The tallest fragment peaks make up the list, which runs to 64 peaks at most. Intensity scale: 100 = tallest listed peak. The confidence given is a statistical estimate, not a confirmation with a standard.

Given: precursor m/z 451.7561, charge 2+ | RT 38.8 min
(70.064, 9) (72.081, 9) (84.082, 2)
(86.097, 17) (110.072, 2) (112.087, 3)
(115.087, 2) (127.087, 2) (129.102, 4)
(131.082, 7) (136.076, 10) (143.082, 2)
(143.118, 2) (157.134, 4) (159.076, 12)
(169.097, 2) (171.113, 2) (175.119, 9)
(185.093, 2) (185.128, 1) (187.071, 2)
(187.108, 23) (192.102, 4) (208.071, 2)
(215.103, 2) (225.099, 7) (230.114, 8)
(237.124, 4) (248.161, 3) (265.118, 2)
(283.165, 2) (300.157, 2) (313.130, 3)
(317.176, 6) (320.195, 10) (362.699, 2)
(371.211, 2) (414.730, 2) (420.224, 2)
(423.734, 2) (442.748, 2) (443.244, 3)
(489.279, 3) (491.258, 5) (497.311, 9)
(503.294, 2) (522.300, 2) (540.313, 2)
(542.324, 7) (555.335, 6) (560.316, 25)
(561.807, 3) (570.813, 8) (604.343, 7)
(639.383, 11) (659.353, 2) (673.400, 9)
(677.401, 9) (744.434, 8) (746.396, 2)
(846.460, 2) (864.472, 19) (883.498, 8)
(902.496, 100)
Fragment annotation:
* 175.119 = y1
* 503.294 = y4
* 560.316 = y5
* 673.400 = y6
* 744.434 = y7
* 159.076 = b2
* 230.114 = b3
* 131.082 = a2
* 442.748 = p-H2O^2
* 443.244 = p-NH3^2
* 86.097 = imm L/I
* 112.087 = imm R-NH3
Matches: {"SAAIGTNLR": 0.98}
Modified residues: none
Error: -0.5 ppm
Matched intensity: 23%
Bond coverage: 5 of 8
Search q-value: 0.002
Source protein: Histone-lysine N-methyltransferase 2A (KMT2A, Q03164)
Species: Homo sapiens
Measured neutral mass: 901.498 Da

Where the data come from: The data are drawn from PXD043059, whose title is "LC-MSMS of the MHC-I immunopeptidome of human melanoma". Source species: Homo sapiens. Experimental condition: extract: MHC class I immunoprecipitated peptides. The peptides were measured without protease digestion. MS used: orbitrap.